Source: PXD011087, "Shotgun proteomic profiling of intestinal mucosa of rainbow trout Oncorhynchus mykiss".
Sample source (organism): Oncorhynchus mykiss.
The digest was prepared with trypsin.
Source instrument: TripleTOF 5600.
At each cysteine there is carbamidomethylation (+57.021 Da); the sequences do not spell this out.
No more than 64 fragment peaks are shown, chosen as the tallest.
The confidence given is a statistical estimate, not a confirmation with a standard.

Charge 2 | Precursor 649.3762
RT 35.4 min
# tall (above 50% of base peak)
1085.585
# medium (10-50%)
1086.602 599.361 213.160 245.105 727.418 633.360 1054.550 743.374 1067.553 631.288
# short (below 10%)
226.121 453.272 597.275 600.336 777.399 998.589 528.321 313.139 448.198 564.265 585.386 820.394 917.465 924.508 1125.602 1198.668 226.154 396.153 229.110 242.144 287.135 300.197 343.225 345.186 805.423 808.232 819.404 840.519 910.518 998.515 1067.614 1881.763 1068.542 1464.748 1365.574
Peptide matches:
1) VLSGTIQAGQPVK - 99%
Modified residues: none | Share of listed intensity explained: 40% | Bonds covered: 7 of 12 | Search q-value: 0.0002 | Order not shown by the fragments: G4-T5, G9-K13
Labelled peaks:
ion	m/z
b2	213.160
b3	300.197
y5	528.321
y6	599.361
y7	727.418
y8	840.519
y9-NH3	924.508
y10	998.589
y11-H2O	1067.614
y11	1085.585
y12	1198.668